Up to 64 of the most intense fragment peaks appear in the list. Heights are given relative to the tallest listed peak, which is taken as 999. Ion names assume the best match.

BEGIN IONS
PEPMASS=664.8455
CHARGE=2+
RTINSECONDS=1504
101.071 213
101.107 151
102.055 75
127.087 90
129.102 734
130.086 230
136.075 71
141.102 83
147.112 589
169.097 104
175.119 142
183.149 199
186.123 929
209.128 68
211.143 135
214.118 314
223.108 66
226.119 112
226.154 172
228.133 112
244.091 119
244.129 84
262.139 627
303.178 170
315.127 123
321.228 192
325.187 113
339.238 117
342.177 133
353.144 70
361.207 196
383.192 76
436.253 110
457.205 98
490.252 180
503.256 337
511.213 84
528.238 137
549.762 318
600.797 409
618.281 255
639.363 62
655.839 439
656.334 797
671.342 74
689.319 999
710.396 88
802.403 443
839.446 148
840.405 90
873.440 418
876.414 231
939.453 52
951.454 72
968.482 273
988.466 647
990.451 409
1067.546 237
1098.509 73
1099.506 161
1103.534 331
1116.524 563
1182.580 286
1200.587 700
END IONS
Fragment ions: no assignments
Leading candidate: none found
Neutral mass: 1327.676 Da

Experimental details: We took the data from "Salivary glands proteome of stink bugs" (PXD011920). Sample conditions: material: salivary glands (mature females); extract: soluble protein, trypsin digest. Peptides were generated by digestion with trypsin. What were the spectra measured on? Q Exactive Plus.